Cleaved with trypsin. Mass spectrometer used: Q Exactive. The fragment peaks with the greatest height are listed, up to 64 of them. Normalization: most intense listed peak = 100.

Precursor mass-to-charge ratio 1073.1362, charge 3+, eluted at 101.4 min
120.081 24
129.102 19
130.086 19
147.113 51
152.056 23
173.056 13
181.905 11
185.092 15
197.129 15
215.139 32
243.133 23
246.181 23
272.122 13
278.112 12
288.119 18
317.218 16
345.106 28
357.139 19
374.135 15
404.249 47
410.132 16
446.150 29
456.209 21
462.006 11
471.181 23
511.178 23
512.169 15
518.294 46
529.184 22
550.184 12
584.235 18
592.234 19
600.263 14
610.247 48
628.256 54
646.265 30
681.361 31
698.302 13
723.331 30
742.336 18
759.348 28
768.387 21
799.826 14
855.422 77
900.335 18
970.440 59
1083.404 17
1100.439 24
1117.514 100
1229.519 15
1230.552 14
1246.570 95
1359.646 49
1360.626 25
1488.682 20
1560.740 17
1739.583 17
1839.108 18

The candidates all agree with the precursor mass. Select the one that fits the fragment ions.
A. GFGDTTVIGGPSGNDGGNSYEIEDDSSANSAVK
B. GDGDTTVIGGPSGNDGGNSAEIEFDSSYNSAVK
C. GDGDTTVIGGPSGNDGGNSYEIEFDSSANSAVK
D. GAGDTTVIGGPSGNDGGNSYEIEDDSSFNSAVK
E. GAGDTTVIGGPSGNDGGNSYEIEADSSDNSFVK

Answer: B, GDGDTTVIGGPSGNDGGNSAEIEFDSSYNSAVK. Matched fragment ions of the b and y series: 5 for A, 18 for B, 11 for C, 5 for D and 3 for E.

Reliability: very high, 99%
Peaks accounted for: immonium F = 120.08 | y(1)-H2O = 129.10 | y(1)-NH3 = 130.09 | y(1) = 147.11 | b(2) = 173.06 | internal PS = 185.09 | internal EI-CO = 215.14 | internal EI = 243.13 | y(2) = 246.18 | internal YN = 278.11 | internal SAE = 288.12 | y(3) = 317.22 | b(4) = 345.11 | y(4) = 404.25 | b(5) = 446.15 | internal PSGND = 471.18 | y(5) = 518.29 | b(6)-H2O = 529.18 | b(7)-H2O = 628.26 | b(7) = 646.27 | y(6) = 681.36 | b(8) = 759.35 | y(7) = 768.39 | y(8) = 855.42 | b(11) = 970.44 | y(10) = 1117.51 | y(11)-NH3 = 1229.52 | y(11) = 1246.57 | y(12) = 1359.65 | y(13) = 1488.68